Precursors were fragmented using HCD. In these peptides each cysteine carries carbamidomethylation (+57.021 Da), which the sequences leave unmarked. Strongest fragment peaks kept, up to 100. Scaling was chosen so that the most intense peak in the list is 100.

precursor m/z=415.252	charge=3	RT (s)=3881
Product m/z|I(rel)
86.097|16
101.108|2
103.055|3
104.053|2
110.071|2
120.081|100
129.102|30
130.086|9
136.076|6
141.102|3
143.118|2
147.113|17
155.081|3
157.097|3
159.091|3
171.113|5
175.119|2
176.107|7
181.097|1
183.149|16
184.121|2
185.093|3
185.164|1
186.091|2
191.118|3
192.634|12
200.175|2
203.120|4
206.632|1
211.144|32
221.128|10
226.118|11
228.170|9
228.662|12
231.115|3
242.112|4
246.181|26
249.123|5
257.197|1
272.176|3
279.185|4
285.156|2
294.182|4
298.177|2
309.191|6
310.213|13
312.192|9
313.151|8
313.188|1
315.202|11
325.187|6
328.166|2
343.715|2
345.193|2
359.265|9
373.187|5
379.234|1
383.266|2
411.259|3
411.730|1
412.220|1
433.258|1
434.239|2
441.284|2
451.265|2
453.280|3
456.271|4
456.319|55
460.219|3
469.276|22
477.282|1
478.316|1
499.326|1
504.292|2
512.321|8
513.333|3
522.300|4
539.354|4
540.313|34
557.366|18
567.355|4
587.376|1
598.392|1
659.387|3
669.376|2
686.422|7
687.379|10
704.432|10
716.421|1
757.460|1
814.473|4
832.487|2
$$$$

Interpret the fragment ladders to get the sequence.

The precursor is at m/z 415.252, its charge is 3+, and its neutral mass is 1242.734 Da.

The y ladder begins at 19.018 (water plus a proton) and is read from the C-terminus:
y1 147.113: +128.095 = K
y2 246.181: +99.068 = V
y3 359.265: +113.084 = L/I
y4 456.319: +97.054 = P
y5 557.366: +101.047 = T
y6 704.432: +147.066 = F
y? 832.487: +128.055 = tentatively Q, or A + G, order unknown
Intact peptide (MH+) less the final y ion: 411.25 = a stretch that the mass alone does not identify

b-ion ladder, read starting at the N-terminus, from a single proton (1.007):
b2 228.170: +227.163 = tentatively K + V, order unknown
b3 315.202: +87.032 = S
b5 469.276: +154.074 = tentatively G + P, order unknown
b6 540.313: +71.037 = A
b7 687.379: +147.066 = F

b 315.202 plus y 832.487 differs from the neutral mass plus two protons by 97.06 = P
b 469.276 plus y 832.487 differs from the neutral mass plus two protons by 57.01 = G

That gives [227.163]SPGAFTPLVK; these steps do not settle the rest. I and L are not distinguished.

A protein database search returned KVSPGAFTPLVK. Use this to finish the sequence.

Gap 227.163 -> KV (227.163)
Calculated mass 1242.734 Da; observed 1242.734 Da.

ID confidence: 99%
Ions assigned: immonium F = 120.08, y4 = 456.32, b6 = 540.31, b2-NH3 = 211.14, y1-H2O = 129.10, y2 = 246.18, b5 = 469.28, y5 = 557.37, y1 = 147.11, immonium L/I = 86.10, internal PLV = 310.21, y4 2+ = 228.66, b3 = 315.20, internal PGA = 226.12, b7 = 687.38, internal FT-CO = 221.13, y6 = 704.43, y1-NH3 = 130.09, internal TPL = 312.19, b2 = 228.17, y3 = 359.27, internal SPGA = 313.15, a6 = 512.32, y6-H2O = 686.42, internal PGAF = 373.19, internal FT = 249.12, y5-H2O = 539.35, b6-H2O = 522.30, y9-H2O 2+ = 456.27, y5 2+ = 279.19, internal TPL-H2O = 294.18, internal SPG = 242.11, internal PG = 155.08, a7 = 659.39, internal SP-CO = 157.10, internal TPLV = 411.26, internal SP = 185.09, internal FT-H2O = 231.12, y6-H2O 2+ = 343.72, a1 = 101.11, b9-H2O 2+ = 434.24, y8 = 832.49, b5-H2O = 451.27, a5 = 441.28, a2 = 200.18, b3-NH3 = 298.18, b7-H2O = 669.38, b4 2+ = 206.63, y7-H2O = 757.46, y7-H2O 2+ = 379.23